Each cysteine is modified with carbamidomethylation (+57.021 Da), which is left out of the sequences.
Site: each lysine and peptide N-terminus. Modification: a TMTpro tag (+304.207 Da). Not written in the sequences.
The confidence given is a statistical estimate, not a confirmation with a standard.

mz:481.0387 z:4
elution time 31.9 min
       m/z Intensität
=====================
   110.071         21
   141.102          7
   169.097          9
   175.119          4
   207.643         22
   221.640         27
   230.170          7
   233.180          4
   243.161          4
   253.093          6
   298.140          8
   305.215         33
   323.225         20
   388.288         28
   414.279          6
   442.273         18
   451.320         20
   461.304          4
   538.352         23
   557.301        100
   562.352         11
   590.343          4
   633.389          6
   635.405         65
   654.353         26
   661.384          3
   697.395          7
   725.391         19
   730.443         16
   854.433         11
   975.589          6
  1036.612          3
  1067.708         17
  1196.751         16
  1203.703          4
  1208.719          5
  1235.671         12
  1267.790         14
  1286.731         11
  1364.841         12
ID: HDPAEKPSK
Confidence: 0.99
Modified residues: only the fixed ones; Calculated monoisotopic mass: 1920.1250 Da; Precursor mass error: +0.3 ppm; Backbone bonds with an ion: 8 of 8; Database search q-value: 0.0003; Measured neutral mass: 1920.126 Da
Fragment matches: 110.071 -> imm(H) | 141.102 -> int(PA-CO) | 169.097 -> int(PA) | 221.640 -> b1^2+ | 298.140 -> int(PAE) | 305.215 -> tag ion | 414.279 -> a1 | 442.273 -> b1 | 451.320 -> y1 | 538.352 -> y2 | 557.301 -> b2 | 562.352 -> int(EK) | 633.389 -> int(AEK) | 635.405 -> y3 | 654.353 -> b3 | 697.395 -> a4 | 725.391 -> b4 | 730.443 -> int(PAEK) | 854.433 -> b5 | 1067.708 -> y4 | 1196.751 -> y5 | 1267.790 -> y6 | 1286.731 -> b6 | 1364.841 -> y7

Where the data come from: Taxon: Rattus norvegicus. Sample details: material: hippocampus; time: young adult (8 weeks old at start); tmt mix: ethanol gavage and water gavage rats; fraction: 4. The protease here was trypsin. Acquisition instrument: Q Exactive HF.